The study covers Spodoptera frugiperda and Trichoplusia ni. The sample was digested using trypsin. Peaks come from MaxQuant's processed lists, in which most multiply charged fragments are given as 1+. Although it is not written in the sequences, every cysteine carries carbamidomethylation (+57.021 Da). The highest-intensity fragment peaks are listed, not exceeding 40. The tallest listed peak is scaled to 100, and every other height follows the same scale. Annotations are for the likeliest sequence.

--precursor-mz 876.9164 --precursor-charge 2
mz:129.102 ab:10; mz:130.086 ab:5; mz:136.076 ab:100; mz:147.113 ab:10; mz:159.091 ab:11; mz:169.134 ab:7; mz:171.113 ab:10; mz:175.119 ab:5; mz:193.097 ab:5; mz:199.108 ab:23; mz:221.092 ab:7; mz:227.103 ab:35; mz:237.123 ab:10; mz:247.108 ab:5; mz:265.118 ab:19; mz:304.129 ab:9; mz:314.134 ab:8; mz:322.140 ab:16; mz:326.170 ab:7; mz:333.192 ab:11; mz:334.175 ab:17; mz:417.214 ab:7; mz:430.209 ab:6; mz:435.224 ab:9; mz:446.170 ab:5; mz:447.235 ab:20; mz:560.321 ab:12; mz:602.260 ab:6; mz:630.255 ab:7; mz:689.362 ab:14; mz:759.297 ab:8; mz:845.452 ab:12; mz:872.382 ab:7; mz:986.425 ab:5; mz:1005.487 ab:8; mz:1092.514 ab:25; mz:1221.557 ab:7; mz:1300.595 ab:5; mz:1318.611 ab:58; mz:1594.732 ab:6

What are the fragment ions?
147.113 = y1, 333.192 = y2, 447.235 = y3, 560.321 = y4, 689.362 = y5, 845.452 = y7, 1005.487 = y8, 1092.514 = y9, 1221.557 = y10, 1318.611 = y11, 171.113 = b2, 334.175 = b3, 435.224 = b4, 129.102 = y1-H2O, 130.086 = y1-NH3, 430.209 = y3-NH3, 1300.595 = y11-H2O, 417.214 = b4-H2O, 193.097 = GY-CO internal, 199.108 = TP internal, 221.092 = GY internal, 227.103 = PE internal, 237.123 = YT-CO internal, 247.108 = YT-H2O internal, 265.118 = YT internal, 304.129 = GYT-H2O internal, 314.134 = PES internal, 322.140 = GYT internal, 446.170 = CGVE internal, 630.255 = PESCGV internal, 136.076 = imm(Y), 159.091 = imm(W)

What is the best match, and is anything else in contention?
LGYTPESCGVEINWK
Certainty: 99%

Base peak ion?
Peak m/z 136.076 -> imm(Y): the immonium ion of tyrosine.